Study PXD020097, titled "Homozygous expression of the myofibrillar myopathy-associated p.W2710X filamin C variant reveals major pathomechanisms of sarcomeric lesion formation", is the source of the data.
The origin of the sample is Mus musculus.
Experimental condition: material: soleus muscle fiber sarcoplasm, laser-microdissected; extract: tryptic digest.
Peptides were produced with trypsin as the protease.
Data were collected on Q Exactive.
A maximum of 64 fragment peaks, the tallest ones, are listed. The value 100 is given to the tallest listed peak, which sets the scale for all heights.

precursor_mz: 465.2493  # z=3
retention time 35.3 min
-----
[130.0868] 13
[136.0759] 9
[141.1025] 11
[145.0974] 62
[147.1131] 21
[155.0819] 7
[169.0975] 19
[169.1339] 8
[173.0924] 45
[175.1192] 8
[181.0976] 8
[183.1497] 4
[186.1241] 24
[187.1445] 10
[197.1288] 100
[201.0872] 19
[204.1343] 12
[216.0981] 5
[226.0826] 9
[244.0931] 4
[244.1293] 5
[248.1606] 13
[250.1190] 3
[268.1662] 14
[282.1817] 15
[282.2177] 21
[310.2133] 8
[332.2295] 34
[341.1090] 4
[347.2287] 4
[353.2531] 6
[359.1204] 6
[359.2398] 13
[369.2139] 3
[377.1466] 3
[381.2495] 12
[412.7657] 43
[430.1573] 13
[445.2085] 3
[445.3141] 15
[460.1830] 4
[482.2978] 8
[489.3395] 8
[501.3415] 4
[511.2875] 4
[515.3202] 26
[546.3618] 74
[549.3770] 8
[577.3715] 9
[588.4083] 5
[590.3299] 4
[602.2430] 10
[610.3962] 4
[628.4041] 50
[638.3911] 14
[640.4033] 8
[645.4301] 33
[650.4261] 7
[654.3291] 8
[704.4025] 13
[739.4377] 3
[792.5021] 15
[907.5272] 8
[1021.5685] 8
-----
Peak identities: y1-NH3 (130.0868); a2 (145.0974); y1 (147.1131); b2-H2O (155.0819); b2 (173.0924); int. AE (201.0872); int. EN-CO (216.0981); int. EN-H2O (226.0826); int. EN (244.0931); b3 (244.1293); y2 (332.2295); int. END-H2O (341.1090); int. END (359.1204); int. NDF (377.1466); int. AEND (430.1573); y3 (445.3141); y8^2 (511.2875); y4 (546.3618); b6 (602.2430); y5-NH3 (628.4041); y5 (645.4301); y6 (792.5021); y7 (907.5272); y8 (1021.5685)
Peptide call: TAAENDFVTLK[+57.0215]K
Certainty: 0.65
Lower-ranked matches: TAAENDFVTLKK[+57.0215] - 0.05; something unlisted - 0.30
Too few site-determining ions to place the modification firmly.
Neutral mass: 1392.726 Da